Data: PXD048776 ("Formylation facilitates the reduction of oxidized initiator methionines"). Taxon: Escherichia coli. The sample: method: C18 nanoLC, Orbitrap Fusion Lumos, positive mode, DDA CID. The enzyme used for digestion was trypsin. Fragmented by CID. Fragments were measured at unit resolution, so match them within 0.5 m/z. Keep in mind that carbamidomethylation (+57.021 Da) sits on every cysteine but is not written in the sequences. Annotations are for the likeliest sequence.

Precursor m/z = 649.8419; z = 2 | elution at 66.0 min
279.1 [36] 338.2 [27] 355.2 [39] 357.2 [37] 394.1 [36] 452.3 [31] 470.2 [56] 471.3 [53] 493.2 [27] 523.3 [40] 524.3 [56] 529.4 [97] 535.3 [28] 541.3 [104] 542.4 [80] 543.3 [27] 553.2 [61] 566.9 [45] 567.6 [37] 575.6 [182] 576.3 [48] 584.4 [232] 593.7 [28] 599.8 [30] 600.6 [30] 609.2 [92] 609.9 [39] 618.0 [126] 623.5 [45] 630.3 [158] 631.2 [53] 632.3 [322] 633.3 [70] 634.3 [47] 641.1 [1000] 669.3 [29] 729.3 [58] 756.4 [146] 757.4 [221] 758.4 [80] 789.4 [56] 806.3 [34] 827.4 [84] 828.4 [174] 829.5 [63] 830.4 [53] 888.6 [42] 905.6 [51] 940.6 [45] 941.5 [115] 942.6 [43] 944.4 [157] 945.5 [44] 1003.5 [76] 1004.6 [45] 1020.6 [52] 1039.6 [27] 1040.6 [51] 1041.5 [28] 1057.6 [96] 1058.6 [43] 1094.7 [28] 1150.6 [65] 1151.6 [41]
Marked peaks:
  279.1 y2 +M(ox)L
  394.1 y3 +D
  493.2 y4 +V
  630.3 y5 +H
  729.3 y6 +V
  944.4 y8 +NT
  1057.6 y9 +I
  529.4 y9(2+)
  355.2 b3 +QLI
  669.3 b6 +NTV
  905.6 b8 +HV
  1020.6 b9 +D
  584.4 b10(2+) +M(ox)
  1039.6 y9-H2O
  1040.6 y9-NH3
  338.2 b3-NH3
  452.3 b4-NH3
  789.4 b7-NH3
  888.6 b8-NH3
  1003.5 b9-NH3
  1150.6 b10-NH3
  641.1 precursor-H2O(2+)
  631.2 y5 13C
  945.5 y8 13C
  1004.6 b9-NH3 13C
  1041.5 y9-NH3 13C
  1058.6 y9 13C
  1151.6 b10-NH3 13C
Likeliest peptide: QLINTVHVDM(ox)L
P(correct): 99%
Modifications: oxidation on M10
Formula: C56H95N15O18S
Precursor mass error: -0.6 ppm
Share of listed intensity explained: 49%
Bonds covered: 8 of 10
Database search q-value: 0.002
Precursor neutral mass: 1297.669 Da
Peptide ends: one end was not made by the enzyme
Stretches of unproven order: Q1-L2, N4-T5